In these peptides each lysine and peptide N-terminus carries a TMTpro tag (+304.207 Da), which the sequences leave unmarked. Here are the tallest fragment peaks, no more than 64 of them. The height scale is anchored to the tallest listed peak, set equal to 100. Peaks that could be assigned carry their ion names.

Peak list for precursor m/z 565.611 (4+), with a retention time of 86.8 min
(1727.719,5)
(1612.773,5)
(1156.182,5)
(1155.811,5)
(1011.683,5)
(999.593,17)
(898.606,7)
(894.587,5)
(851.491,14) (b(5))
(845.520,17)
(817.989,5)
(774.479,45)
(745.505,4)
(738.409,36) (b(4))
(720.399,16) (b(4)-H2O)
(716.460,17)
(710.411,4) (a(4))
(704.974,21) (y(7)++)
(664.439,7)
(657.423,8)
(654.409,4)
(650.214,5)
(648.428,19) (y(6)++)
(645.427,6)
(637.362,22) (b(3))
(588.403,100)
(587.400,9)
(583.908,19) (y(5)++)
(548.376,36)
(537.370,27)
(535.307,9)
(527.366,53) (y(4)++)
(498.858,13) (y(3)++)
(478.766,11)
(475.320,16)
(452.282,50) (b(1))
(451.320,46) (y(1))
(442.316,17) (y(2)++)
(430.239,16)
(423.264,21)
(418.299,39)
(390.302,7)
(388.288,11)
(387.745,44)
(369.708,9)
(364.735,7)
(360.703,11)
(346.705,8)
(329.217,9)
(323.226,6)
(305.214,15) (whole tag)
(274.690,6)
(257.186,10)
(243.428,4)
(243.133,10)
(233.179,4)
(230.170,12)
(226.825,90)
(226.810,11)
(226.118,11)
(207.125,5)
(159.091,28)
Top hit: FANTLLELGIKK 99%
Explained intensity: 31%
Bonds covered: 10 of 11
Measured neutral mass: 2258.415 Da

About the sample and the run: The proteins underwent trypsin digestion. What were the spectra measured on? Orbitrap Fusion Lumos.